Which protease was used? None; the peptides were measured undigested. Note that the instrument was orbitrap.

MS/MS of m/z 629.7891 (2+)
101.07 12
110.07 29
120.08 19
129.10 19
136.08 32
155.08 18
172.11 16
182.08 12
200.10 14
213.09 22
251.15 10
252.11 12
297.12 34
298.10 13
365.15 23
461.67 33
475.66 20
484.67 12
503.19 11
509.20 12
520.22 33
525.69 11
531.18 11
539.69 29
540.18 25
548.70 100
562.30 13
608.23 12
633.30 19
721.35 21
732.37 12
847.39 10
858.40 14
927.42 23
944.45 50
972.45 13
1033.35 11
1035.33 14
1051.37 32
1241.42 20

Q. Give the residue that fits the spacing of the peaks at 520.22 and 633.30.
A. A residue mass of 113.08, that of leucine or isoleucine (L/I), matches the observed gap of 113.08.

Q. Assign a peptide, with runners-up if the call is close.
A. QADPDVLHNSY
Match probability: 99%

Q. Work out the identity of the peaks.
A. 101.07 = a_1; 110.07 = Imm-H; 136.08 = Imm-Y; 172.11 = a_2; 182.08 = y_1; 200.10 = b_2; 213.09 = internal DP; 251.15 = internal LH; 252.11 = internal HN; 297.12 = b_3-H2O; 298.10 = b_3-NH3; 365.15 = y_3-H2O; 503.19 = y_4-NH3; 509.20 = b_5-H2O; 520.22 = y_4; 562.30 = internal PDVLH; 633.30 = y_5; 721.35 = b_7-H2O; 732.37 = y_6; 847.39 = y_7; 858.40 = b_8-H2O; 927.42 = y_8-NH3; 944.45 = y_8; 972.45 = b_9-H2O

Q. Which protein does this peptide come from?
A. Uncharacterized protein KIAA2013 (KIAA2013, Q8IYS2), residues 471 to 481.

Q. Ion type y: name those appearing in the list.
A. y1, y4, y5, y6, y7 and y8.